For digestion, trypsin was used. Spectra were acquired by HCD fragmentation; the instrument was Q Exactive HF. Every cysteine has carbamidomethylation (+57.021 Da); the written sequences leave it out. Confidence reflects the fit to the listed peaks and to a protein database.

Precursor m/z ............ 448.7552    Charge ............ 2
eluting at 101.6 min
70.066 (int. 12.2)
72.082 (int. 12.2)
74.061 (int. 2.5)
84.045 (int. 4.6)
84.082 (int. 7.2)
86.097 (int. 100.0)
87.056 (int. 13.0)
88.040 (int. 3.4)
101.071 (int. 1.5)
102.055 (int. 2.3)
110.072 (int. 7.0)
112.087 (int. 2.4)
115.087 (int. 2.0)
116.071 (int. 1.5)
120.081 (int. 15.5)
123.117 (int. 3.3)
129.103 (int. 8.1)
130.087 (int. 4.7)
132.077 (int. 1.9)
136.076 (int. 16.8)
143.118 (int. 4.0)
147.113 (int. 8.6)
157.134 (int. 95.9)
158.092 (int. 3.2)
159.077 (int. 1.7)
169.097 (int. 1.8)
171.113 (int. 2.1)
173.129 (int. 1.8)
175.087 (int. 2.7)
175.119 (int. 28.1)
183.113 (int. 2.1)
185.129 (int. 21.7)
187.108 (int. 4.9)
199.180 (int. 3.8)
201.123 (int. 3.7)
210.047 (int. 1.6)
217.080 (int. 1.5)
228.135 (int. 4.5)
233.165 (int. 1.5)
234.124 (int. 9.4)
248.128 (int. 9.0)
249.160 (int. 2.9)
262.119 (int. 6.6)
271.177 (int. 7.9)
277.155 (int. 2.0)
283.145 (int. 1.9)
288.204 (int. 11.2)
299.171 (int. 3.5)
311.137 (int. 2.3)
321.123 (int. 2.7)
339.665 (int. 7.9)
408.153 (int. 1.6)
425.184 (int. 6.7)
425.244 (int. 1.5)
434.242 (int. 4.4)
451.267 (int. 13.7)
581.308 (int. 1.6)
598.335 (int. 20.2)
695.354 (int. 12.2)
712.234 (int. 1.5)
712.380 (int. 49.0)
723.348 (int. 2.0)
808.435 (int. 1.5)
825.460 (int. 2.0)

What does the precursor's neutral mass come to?
895.496 Da, from (m/z − 1.00728) × 2.

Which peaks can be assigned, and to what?
175.119 y1+ +R | 288.204 y2+ +L | 451.267 y3+ +Y | 598.335 y4+ +F | 712.380 y5+ +N | 825.460 y6+ +L | 185.129 b2+ +AL | 299.171 b3+ +N | 158.092 y1-NH3+ | 434.242 y3-NH3+ | 581.308 y4-NH3+ | 695.354 y5-NH3+ | 808.435 y6-NH3+ | 157.134 a2+ | 271.177 a3+ | 228.135 internal-LN | 234.124 internal-NF-CO | 249.160 internal-YL-CO | 262.119 internal-NF | 277.155 internal-YL | 283.145 internal-FY-CO | 311.137 internal-FY | 425.184 internal-NFY | 86.097 imm L/I | 87.056 imm N | 112.087 imm R-NH3 | 120.081 imm F | 136.076 imm Y

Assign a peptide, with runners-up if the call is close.
1) ALNFYLR (0.99)

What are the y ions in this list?
y1, y2, y3, y4, y5 and y6.

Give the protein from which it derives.
2-hydroxyacyl-CoA lyase 2 (T26C12.1, O61856, Caenorhabditis elegans), residues 240 to 246.

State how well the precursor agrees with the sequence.
Using the theoretical m/z of 448.7531, one obtains an error of +4.7 ppm.